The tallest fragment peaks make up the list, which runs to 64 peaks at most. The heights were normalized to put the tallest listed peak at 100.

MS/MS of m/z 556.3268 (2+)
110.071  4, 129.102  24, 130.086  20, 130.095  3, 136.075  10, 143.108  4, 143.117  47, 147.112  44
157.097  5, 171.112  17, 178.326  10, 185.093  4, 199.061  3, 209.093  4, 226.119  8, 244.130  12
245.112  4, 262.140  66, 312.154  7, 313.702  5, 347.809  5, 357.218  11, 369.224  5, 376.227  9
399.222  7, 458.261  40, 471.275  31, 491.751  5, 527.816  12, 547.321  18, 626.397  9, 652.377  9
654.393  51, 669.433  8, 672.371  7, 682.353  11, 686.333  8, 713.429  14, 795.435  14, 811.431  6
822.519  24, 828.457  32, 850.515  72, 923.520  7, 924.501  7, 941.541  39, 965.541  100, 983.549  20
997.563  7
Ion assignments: [(147.112, "y1 +K"), (262.140, "y2 +D"), (458.261, "y4 +PV"), (713.429, "y6 +RV"), (357.218, "y6 2+"), (828.457, "y7 +D"), (941.541, "y8 +L"), (471.275, "y8 2+"), (527.816, "y9 2+ +L"), (171.112, "b2 +GL"), (399.222, "b4 +LD"), (654.393, "b6 +RV"), (376.227, "b7 2+ +P"), (850.515, "b8 +V"), (965.541, "b9 +D"), (129.102, "y1-H2O"), (130.086, "y1-NH3"), (244.130, "y2-H2O"), (245.112, "y2-NH3"), (811.431, "y7-NH3"), (143.117, "a2"), (626.397, "a6"), (822.519, "a8"), (547.321, "prec-H2O 2+"), (312.154, "internal PVD")]
Best candidate: GLLDRVPVDK
Estimated probability: 99%
Other possibilities: none close
Formula: C49H86N14O15
Monoisotopic mass: 1110.6397 Da
Precursor error: -0.6 ppm
Intensity explained: 81%
Bond coverage: 8 of 9
Neutral mass: 1110.639 Da
Order not fixed by the main ion series: R5-V6

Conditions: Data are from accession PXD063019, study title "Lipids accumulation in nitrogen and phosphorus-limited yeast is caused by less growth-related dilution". Organisms in this study: Yarrowia lipolytica and Rhodotorula toruloides. The sample: strain: IFO0880; material: cells; method: label-free data-dependent acquisition, Orbitrap Fusion Lumos. Enzyme used for proteolysis: trypsin. Fragmentation was carried out by HCD.